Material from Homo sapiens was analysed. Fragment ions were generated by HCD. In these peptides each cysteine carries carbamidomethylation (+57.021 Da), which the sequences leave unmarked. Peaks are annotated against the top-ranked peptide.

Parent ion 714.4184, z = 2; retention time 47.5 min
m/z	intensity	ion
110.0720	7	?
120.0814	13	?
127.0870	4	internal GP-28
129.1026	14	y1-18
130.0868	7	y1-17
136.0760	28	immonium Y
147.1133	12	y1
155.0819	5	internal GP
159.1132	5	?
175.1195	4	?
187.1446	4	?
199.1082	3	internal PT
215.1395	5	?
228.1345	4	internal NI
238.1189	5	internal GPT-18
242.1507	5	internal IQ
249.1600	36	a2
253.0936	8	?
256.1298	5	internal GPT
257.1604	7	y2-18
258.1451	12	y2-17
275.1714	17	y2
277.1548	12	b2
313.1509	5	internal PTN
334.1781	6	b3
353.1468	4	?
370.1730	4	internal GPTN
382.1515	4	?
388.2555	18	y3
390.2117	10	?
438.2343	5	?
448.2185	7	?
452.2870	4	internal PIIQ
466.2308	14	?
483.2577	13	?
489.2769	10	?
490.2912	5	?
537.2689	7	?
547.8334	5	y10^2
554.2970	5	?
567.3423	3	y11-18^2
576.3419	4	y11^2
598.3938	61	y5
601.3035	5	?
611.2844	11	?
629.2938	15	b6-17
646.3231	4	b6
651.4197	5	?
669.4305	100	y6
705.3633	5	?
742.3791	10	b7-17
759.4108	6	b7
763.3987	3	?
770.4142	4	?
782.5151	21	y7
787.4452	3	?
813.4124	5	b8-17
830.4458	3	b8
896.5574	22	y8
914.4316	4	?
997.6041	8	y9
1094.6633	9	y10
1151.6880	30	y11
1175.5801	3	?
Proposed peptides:
1) LYGPTNIAPIIQK, 0.99
Mods: none | Matched intensity: 75% | Taxon: Homo sapiens | Neutral mass: 1426.822 Da